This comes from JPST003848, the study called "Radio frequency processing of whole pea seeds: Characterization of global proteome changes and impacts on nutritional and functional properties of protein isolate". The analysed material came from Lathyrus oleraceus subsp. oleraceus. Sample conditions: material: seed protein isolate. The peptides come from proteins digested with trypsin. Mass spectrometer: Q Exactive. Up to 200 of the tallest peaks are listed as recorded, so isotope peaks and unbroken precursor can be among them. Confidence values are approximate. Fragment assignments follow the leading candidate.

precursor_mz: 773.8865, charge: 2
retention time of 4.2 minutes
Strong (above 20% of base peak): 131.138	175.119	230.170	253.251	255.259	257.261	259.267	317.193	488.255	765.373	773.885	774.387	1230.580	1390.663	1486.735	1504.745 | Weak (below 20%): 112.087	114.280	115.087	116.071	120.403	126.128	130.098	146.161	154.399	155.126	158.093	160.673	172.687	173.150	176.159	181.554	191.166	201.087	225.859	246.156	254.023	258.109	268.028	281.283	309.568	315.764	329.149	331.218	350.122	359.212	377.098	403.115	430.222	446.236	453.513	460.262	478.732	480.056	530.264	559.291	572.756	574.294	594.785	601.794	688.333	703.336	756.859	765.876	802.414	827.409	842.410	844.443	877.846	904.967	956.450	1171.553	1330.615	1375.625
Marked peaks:
m/z 175.119: y1 +R
m/z 246.156: y2 +A
m/z 317.193: y3 +A
m/z 446.236: y4 +E
m/z 574.294: y5 +Q
m/z 703.336: y6 +E
m/z 430.222: y7++ +R
m/z 530.264: y9++ +AE
m/z 594.785: y10++ +E
m/z 359.212: b1 +[TMT6plex]-E
m/z 488.255: b2 +E
m/z 559.291: b3 +A
m/z 688.333: b4 +E
m/z 844.443: b5 +R
m/z 1230.580: b8 +EQE
m/z 158.093: y1-NH3
m/z 842.410: y7-NH3
m/z 827.409: b5-NH3
m/z 956.450: b6-NH3
m/z 478.732: b6-NH3++
m/z 331.218: a1
m/z 460.262: a2
m/z 765.373: precursor-NH3++
m/z 773.885: precursor++
m/z 112.087: imm R-NH3
m/z 230.170: tag ion
m/z 126.128: tag reporter
m/z 131.138: tag reporter
m/z 765.876: precursor-NH3++ isotope
m/z 774.387: precursor++ isotope
Top hit: [TMT6plex]-EEAEREQEAAR
Estimated probability: 99%
Not ruled out: none in contention
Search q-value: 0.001
Protein match: Cupin type-1 domain-containing protein (KIW84_024656, A0A9D5BCZ9)
Precursor neutral mass: 1545.758 Da
Order taken from the database: none